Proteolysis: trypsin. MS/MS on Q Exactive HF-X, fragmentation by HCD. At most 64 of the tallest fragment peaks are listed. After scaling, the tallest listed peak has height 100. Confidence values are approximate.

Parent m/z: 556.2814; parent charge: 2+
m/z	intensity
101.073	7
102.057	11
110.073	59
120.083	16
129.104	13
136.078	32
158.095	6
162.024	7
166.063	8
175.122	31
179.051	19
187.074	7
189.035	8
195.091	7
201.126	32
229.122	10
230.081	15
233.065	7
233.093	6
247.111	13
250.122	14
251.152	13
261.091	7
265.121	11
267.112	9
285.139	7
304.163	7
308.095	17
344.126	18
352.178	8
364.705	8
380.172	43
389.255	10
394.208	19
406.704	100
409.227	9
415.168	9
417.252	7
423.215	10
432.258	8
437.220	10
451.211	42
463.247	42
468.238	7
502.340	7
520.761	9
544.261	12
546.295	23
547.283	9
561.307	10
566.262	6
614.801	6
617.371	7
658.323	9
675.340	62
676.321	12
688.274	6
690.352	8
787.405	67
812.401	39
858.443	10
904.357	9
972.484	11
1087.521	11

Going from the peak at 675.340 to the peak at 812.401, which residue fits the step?
The residue matching the gap of 137.061 is histidine (H), residue mass 137.059.

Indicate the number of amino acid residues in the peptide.
9 residues long.

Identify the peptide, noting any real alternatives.
ADIHEELER (almost certain)

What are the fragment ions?
102.057 E immonium; 110.073 H immonium; 158.095 y1-NH3; 175.122 y1; 187.074 b2; 304.163 y2; 406.704 y6++; 409.227 a4; 417.252 y3; 437.220 b4; 463.247 y7++; 520.761 y8++; 546.295 y4; 566.262 b5; 675.340 y5; 812.401 y6

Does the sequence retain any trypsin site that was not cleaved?
None.